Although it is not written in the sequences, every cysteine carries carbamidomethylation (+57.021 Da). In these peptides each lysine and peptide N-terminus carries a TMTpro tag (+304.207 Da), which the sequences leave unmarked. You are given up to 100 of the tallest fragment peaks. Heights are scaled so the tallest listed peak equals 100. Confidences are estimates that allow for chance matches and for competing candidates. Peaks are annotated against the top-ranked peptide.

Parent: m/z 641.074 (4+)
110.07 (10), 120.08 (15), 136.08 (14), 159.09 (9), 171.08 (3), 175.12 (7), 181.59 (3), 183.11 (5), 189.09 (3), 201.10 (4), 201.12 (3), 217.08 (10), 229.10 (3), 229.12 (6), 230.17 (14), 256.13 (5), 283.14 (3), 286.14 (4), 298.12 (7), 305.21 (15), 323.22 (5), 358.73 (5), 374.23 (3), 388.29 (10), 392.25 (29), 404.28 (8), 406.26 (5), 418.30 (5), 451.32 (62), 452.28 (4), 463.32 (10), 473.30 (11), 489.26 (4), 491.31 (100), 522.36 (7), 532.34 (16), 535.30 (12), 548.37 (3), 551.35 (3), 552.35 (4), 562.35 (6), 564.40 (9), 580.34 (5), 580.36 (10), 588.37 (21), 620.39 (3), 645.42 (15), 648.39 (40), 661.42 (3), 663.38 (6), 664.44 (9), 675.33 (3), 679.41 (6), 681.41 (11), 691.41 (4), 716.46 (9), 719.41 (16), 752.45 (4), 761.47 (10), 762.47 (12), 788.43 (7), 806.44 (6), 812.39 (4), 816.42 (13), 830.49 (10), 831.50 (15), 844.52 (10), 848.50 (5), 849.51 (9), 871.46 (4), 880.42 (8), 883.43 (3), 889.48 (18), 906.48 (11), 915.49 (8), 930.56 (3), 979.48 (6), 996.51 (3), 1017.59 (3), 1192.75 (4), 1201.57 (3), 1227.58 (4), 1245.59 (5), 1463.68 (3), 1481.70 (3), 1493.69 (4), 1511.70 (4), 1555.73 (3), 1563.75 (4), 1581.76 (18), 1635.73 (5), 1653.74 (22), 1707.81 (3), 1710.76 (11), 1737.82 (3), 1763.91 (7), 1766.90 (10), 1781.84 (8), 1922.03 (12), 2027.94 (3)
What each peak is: y1 451.32, y2 580.36, y3 681.41, y4 752.45, y9 1245.59, y11 1555.73, b1 392.25, b2 491.31, b3 588.37, b4 719.41, b5 806.44, b12 1653.74, b13 1710.76, y2-H2O 562.35, y9-H2O 1227.58, y13-H2O 1737.82, b2-H2O 473.30, b5-H2O 788.43, b6-H2O 889.48, b12-H2O 1635.73, a2 463.32, a4 691.41, internal ST-H2O 171.08, internal TV-H2O 183.11, internal ST 189.09, internal PM-CO 201.10, internal TV 201.12, internal PM 229.10, imm. F 120.08, imm. Y 136.08, cleaved tag 305.21
Sequences that fit: {"SVPMSTVFYPSDGVATEK with a calcium ion in place of two protons (+37.947 Da) (unlocalised)": 0.90}
Organism: Mus musculus
Observed mass: 2560.267 Da

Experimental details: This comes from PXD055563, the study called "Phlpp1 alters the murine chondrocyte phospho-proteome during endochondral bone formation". Organism(s): Mus musculus. The proteins had been digested by trypsin. Measurements were performed with Orbitrap Fusion Lumos as the instrument.